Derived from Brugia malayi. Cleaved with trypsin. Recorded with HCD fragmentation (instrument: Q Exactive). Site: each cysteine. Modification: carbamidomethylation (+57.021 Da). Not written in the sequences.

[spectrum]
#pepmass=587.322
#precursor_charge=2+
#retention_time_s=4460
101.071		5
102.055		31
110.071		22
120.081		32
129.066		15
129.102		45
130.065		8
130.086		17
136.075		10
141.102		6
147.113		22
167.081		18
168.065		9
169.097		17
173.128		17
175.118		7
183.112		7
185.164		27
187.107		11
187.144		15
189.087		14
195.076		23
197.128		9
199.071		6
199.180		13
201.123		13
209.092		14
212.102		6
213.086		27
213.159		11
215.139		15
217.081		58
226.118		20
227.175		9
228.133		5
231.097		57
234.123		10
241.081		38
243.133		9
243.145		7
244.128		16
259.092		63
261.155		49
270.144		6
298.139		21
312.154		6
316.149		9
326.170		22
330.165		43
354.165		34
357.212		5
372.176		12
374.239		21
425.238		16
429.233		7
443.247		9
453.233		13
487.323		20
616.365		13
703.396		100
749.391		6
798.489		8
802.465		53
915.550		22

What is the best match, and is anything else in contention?
  EEIVSELLNK - 0.99

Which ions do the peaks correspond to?
a1: 102.055
y1-H2O: 129.102
y1-NH3: 130.086
y1: 147.113
int VS-H2O: 169.097
int IV-CO: 185.164
int VS: 187.107
int SE-CO: 189.087
int SE-H2O: 199.071
int LL-CO: 199.180
int IV: 213.159
int EI-CO: 215.139
int SE: 217.081
int LL: 227.175
int LN: 228.133
a2: 231.097
b2-H2O: 241.081
int EI: 243.133
y2-H2O: 243.145
y2-NH3: 244.128
b2: 259.092
y2: 261.155
int VSE-H2O: 298.139
int SEL-H2O: 312.154
int VSE: 316.149
int SEL: 330.165
b3-H2O: 354.165
y3-NH3: 357.212
b3: 372.176
y3: 374.239
int EIVS: 429.233
int SELL: 443.247
b4-H2O: 453.233
y4: 487.323
y5: 616.365
y6: 703.396
y7: 802.465
y8: 915.550

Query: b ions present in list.
b2 and b3.